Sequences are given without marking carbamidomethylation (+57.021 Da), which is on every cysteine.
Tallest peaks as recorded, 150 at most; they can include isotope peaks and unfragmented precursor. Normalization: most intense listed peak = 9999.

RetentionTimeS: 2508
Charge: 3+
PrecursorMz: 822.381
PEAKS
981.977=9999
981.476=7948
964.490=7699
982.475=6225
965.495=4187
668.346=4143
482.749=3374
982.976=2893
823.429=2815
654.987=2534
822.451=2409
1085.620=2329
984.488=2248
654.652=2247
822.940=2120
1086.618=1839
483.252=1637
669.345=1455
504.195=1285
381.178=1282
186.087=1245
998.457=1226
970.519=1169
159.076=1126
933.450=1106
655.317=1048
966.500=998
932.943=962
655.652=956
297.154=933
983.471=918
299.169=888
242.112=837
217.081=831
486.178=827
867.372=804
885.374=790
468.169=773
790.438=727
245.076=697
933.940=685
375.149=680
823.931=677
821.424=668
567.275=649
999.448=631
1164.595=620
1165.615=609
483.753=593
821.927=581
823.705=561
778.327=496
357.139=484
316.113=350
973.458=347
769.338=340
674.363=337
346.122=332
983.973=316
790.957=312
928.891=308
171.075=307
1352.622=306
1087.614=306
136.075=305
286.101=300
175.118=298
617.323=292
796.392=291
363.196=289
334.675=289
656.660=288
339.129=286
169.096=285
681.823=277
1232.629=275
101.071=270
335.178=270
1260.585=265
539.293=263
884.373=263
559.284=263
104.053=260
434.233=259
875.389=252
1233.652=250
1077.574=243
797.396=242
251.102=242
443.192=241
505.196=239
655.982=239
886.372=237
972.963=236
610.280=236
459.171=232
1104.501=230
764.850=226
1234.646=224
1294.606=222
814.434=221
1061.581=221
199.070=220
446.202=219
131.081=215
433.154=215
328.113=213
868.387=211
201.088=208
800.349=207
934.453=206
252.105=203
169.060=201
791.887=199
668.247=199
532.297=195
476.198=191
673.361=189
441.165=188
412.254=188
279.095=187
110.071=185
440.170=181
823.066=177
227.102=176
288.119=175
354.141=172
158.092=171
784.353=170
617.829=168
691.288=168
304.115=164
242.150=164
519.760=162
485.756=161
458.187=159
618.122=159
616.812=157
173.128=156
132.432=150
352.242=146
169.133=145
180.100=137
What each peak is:
175.118 → y(1)
363.196 → y(3)
434.233 → y(4)
668.346 → y(6)
334.675 → y(6)²⁺
796.392 → y(7)
964.490 → y(9)
482.749 → y(9)²⁺
1077.574 → y(10)
539.293 → y(10)²⁺
1164.595 → y(11)
932.943 → y(18)²⁺
981.476 → y(19)²⁺
159.076 → b(2)
375.149 → b(4)
504.195 → b(5)
769.338 → b(8)
884.373 → b(9)
158.092 → y(1)-NH3
972.963 → y(19)-NH3²⁺
242.112 → b(3)-H2O
357.139 → b(4)-H2O
486.178 → b(5)-H2O
131.081 → a(2)
476.198 → a(5)
169.096 → internal PA
186.087 → internal QG
199.070 → internal TD-H2O
217.081 → internal TD
227.102 → internal EP
245.076 → internal DE
286.101 → internal STD-H2O
288.119 → internal ADT
297.154 → internal PAQ
304.115 → internal STD
328.113 → internal TDE-H2O
346.122 → internal TDE
381.178 → internal PPAD
433.154 → internal STDE
610.280 → internal PPADTQ
101.071 → imm Q
104.053 → imm M
110.071 → imm H
483.252 → y(9)²⁺ iso1
483.753 → y(9)²⁺ iso2
505.196 → b(5) iso1
669.345 → y(6) iso1
797.396 → y(7) iso1
933.450 → y(18)²⁺ iso1
965.495 → y(9) iso1
966.500 → y(9) iso2
973.458 → y(19)-NH3²⁺ iso1
981.977 → y(19)²⁺ iso1
982.475 → y(19)²⁺ iso2
982.976 → y(19)²⁺ iso3
Peptide: ASTDEPPADTQGMSIPAQPHASTR
Confidence: 0.99
Other contenders: none in contention
Mods: none
Protein match: Histone-lysine N-methyltransferase SETD1B (SETD1B, Q9UPS6)
Protein positions: 1769-1792

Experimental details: Taxon: Homo sapiens. Recorded for this sample: extract: whole proteome; method: triplex SILAC (light/medium/heavy), basic reversed-phase fractionation, Q Exactive; silac mix: light lenalidomide 1 uM, medium lenalidomide 10 uM, heavy DMSO; fraction: 15. The protease used was trypsin. Fragmented using HCD.